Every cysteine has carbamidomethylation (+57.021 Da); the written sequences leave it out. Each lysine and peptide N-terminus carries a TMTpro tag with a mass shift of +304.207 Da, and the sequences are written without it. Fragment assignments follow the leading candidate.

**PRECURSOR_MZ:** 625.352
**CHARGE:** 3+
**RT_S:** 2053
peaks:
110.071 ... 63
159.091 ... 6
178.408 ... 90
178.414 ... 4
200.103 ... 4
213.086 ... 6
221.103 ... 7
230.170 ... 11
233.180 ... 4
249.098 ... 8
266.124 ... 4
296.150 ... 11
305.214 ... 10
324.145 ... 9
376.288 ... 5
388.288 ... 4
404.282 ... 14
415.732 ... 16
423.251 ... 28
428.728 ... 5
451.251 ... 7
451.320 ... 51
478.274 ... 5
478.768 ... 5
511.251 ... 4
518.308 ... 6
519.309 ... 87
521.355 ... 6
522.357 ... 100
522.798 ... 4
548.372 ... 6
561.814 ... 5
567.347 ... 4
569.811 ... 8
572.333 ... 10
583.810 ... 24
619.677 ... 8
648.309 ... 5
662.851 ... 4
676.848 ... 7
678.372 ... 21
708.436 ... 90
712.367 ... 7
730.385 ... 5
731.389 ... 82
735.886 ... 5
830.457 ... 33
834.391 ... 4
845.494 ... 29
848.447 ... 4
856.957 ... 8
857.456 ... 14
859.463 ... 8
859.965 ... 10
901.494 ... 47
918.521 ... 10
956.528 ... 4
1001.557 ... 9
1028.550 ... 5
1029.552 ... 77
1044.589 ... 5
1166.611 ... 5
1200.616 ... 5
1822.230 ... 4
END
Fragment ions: 451.32 y1, 522.36 y2, 708.44 y3, 845.49 y4, 423.25 y4++, 1044.59 y6, 522.80 y6++, 572.33 y7++, 678.37 y9++, 735.89 y10++, 404.28 b1, 519.31 b2, 731.39 b4, 830.46 b5, 901.49 b6, 1029.55 b7, 1166.61 b8, 583.81 b8++, 676.85 b9++, 712.37 b10++, 956.53 y5-NH3, 478.77 y5-NH3++, 376.29 a1, 1001.56 a7, 619.68 p-NH3+++, 200.10 int. AQ, 213.09 int. DP, 266.12 int. QH, 296.15 int. HW-CO, 324.15 int. HW, 511.25 int. PDVAQ, 648.31 int. PDVAQH, 110.07 immonium H, 159.09 immonium W, 305.21 tag ion
Peptide: VDPDVAQHWAK (prob. 0.99)
Share of listed intensity explained: 76%
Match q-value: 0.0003
Source protein: NF-kappa-B inhibitor-interacting Ras-like protein 2 (NKIRAS2, Q9NYR9)
Position in protein: 130-140
Species: Homo sapiens
Observed mass: 1873.034 Da

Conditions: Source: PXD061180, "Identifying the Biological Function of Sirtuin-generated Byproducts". The sample material stems from Homo sapiens. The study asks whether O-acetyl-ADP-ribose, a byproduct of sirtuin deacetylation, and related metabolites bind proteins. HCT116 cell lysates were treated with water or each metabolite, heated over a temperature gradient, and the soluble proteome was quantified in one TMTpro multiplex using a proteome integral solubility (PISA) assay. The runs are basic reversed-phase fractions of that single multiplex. Proteins were digested with trypsin. Precursors were fragmented using HCD; instrument: Orbitrap Fusion Lumos.